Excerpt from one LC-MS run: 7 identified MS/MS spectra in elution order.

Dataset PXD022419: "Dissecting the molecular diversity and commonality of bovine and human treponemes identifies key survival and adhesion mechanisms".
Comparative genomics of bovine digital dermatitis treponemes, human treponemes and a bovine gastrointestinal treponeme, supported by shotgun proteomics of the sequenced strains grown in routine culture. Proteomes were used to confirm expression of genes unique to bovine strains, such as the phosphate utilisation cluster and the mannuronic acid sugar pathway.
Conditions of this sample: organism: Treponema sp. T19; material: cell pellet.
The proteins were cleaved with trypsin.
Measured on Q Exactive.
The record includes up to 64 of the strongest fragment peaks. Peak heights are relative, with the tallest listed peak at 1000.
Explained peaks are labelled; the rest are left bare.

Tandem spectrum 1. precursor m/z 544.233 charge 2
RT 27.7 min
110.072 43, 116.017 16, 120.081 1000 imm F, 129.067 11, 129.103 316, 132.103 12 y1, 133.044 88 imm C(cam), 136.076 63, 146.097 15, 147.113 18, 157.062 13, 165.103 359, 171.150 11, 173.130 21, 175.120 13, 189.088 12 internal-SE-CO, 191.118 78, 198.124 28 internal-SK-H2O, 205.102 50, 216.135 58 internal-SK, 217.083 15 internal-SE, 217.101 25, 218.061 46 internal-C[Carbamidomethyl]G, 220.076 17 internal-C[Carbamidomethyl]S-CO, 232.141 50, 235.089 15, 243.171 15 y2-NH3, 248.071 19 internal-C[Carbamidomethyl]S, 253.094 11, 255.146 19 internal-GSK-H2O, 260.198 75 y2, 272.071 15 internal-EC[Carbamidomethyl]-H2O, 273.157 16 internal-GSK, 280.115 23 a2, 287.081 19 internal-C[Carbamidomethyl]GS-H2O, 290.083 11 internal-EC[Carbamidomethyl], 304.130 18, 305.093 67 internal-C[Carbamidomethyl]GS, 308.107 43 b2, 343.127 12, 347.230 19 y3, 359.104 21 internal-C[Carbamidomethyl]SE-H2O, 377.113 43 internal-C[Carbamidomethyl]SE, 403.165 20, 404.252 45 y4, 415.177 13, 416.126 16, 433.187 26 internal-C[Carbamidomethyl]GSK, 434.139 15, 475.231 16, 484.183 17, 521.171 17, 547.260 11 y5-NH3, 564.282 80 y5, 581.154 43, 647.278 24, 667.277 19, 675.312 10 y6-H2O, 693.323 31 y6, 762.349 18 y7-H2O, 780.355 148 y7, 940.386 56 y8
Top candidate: FC[Carbamidomethyl]SEC[Carbamidomethyl]GSKL (99%)
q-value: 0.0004

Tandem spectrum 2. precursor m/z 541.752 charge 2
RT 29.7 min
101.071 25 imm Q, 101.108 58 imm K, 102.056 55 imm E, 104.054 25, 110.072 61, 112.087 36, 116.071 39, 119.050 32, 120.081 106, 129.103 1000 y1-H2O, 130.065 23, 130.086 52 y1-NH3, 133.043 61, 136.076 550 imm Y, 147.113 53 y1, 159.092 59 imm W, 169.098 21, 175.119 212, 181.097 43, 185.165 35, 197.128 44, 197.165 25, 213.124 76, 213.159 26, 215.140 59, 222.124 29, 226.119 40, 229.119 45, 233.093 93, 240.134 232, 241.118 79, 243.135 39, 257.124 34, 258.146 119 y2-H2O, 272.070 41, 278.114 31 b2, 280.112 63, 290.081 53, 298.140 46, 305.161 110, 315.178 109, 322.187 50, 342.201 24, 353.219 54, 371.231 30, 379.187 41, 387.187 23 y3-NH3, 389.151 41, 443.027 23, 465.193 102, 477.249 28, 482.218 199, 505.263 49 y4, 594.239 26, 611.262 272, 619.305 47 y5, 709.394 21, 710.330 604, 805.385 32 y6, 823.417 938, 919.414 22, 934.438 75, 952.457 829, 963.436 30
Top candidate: YNWNTQEK (90%)
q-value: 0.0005
Further peaks fit a co-eluting peptide: KEIVEC[Carbamidomethyl]FR [z=2] - y1 175.119, y2 322.187, b3 371.231, y3 482.218, y4 611.262, y5 710.330, y6 823.417, y7 952.457

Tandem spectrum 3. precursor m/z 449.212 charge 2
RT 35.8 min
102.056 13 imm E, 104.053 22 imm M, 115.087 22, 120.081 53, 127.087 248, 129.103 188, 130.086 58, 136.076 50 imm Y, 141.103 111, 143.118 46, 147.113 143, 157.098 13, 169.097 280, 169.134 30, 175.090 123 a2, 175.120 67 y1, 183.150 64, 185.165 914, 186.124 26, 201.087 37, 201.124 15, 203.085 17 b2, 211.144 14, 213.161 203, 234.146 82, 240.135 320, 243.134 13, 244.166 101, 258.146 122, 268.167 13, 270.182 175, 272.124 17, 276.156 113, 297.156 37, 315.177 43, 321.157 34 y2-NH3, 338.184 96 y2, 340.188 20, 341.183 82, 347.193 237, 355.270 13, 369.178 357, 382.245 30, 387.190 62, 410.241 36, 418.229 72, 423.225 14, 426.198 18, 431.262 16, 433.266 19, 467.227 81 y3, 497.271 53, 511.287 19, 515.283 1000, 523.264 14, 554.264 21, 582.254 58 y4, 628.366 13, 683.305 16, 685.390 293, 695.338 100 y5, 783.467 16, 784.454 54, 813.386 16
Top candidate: AMLDEYR (90%)
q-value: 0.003
Further peaks fit a co-eluting peptide: LVGIPAAEK [z=2] - y1 147.113, b2 213.161, b3 270.182, y2 276.156, y3 347.193, y4 418.229, y5 515.283, y6 628.366, y7 685.390, y8 784.454

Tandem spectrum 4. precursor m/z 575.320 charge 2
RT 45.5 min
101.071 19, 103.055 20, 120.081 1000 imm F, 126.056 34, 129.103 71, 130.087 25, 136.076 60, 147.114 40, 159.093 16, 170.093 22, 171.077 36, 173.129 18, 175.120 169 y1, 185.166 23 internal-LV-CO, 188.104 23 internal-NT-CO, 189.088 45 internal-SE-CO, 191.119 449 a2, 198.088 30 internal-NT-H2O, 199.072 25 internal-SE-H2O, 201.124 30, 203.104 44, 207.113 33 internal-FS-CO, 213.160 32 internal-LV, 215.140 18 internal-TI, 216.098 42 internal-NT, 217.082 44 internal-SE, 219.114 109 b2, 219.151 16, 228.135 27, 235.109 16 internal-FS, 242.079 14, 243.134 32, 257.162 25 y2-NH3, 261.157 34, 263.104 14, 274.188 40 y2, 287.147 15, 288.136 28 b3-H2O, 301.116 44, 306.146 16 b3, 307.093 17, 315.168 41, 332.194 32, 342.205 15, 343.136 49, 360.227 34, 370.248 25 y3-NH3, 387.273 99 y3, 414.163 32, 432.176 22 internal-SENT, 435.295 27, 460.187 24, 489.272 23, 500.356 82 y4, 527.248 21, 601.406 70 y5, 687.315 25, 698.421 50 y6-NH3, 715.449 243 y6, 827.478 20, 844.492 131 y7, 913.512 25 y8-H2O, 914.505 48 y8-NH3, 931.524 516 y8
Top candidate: AFSENTILVR (99%)
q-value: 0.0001

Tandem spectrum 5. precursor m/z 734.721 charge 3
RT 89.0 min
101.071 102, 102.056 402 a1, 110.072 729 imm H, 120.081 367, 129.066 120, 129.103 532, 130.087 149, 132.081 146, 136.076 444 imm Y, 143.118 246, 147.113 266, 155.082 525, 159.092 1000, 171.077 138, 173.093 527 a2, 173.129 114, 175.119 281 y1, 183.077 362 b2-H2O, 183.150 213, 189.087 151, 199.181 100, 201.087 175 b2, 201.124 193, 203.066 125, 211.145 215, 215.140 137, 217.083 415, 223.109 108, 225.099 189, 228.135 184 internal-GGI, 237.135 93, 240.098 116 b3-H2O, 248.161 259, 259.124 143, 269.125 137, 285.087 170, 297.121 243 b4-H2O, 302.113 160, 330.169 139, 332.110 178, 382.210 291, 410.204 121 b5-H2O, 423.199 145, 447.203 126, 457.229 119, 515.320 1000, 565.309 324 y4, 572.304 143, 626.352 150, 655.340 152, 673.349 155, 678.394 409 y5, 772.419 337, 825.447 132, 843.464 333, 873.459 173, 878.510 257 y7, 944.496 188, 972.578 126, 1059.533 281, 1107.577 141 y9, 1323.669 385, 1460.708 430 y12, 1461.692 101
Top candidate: EAGGILTVHSENDSLINYLR selected as M+1 (90%)

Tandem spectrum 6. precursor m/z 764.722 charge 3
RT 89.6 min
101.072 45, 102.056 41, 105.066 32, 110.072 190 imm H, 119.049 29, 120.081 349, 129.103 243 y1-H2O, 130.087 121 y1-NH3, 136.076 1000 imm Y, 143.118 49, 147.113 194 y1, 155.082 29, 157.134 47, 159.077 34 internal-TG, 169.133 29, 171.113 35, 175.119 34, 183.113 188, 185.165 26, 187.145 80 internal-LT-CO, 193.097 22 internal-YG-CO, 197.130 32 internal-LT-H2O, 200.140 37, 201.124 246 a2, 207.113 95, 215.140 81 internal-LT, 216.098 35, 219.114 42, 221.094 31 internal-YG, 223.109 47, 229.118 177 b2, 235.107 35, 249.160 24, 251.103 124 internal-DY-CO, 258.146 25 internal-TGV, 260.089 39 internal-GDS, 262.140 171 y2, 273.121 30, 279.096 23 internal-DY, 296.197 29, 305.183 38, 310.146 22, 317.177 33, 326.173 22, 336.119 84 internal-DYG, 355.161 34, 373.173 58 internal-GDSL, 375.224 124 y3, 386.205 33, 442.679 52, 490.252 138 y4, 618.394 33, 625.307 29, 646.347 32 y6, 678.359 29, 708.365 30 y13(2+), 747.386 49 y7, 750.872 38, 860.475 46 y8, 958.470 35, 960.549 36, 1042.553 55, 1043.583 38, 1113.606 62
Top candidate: LDYGDSLLTHAM[Oxidation]VLTGVDLDK (90%)
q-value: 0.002

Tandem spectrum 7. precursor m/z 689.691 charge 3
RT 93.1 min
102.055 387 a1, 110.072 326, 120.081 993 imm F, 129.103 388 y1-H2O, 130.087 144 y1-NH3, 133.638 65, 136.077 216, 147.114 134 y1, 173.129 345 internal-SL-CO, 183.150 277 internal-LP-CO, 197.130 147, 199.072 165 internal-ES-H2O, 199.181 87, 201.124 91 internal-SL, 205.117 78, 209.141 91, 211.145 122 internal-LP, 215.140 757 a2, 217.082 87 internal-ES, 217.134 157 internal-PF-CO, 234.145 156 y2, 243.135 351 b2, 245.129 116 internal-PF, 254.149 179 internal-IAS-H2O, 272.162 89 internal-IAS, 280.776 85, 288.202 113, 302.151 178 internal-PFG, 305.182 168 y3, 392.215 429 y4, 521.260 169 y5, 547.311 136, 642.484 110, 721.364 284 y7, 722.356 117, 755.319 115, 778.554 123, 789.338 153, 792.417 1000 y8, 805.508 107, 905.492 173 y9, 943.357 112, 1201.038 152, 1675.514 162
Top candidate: ELPFGSTTESLIASIESASK (90%)
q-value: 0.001